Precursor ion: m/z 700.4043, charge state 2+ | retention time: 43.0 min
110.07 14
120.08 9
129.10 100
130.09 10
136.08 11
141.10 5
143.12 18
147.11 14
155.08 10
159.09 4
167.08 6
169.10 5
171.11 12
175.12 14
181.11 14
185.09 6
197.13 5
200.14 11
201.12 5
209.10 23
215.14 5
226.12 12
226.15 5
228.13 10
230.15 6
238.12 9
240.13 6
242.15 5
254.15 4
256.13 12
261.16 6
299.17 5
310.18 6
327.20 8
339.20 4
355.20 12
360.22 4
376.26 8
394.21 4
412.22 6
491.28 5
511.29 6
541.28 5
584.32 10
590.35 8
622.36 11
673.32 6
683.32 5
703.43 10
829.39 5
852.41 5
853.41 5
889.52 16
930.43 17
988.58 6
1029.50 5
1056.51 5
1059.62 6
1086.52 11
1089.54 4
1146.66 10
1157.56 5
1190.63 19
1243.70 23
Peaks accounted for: 147.11 y1, 376.26 y3, 491.28 y4, 590.35 y5, 703.43 y6, 889.52 y7, 988.58 y8, 1059.62 y9, 1146.66 y10, 1243.70 y11, 622.36 y11(2+), 254.15 b2, 412.22 b4, 511.29 b5, 130.09 y1-17, 394.21 b4-18, 129.10 a1, 226.15 a2, 238.12 int(PSA-18), 256.13 int(PSA), 355.20 int(PSAV), 541.28 int(PSAVW), 159.09 imm(W)
Peptide: (+57.02)-VPSAVWIVDTKK
ID confidence: probable, 85%
Theoretical neutral mass: 1398.7871 Da; Error: +5.0 ppm; Cleavages seen: 10 of 11; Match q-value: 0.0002; Protein match: Small ribosomal subunit protein uS2 (rpsB, A0ABY6ICF2); Organism: Streptomyces peucetius

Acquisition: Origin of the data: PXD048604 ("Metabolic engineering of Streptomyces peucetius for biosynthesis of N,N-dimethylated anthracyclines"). Species: Streptomyces peucetius subsp. caesius. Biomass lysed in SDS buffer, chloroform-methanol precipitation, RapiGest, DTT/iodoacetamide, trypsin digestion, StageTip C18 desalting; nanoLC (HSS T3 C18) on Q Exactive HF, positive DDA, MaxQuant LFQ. The peptides result from digestion with trypsin. Instrument: Q Exactive HF, HCD.